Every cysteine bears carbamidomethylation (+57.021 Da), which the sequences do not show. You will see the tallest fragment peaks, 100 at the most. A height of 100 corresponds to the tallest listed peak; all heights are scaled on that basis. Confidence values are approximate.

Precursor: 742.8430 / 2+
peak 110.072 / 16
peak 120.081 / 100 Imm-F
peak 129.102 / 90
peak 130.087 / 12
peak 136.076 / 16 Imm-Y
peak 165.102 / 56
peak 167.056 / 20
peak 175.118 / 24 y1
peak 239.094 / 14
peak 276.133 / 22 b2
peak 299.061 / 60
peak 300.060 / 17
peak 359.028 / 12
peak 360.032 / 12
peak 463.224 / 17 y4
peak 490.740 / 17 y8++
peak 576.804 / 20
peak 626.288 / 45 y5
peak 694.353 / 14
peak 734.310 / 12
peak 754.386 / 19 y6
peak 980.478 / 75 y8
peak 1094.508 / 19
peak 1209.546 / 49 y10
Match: FQDNPEKYNSSR
ID confidence: 99%
Close rivals: n/a
Modifications: none; Molecular formula: C63H93N19O23; Calculated monoisotopic mass: 1483.6692 Da; Explained intensity: 51%; Backbone bonds with an ion: 6 of 11; Species: Dreissena polymorpha; Precursor neutral mass: 1483.671 Da; Order not shown by the fragments: F1-Q2, D3-N4, P5-E6, N9-S11

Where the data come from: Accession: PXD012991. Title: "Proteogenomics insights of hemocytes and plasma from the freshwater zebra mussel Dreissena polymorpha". Biological source: Dreissena polymorpha. The proteins had been digested by trypsin. MS used: Q Exactive.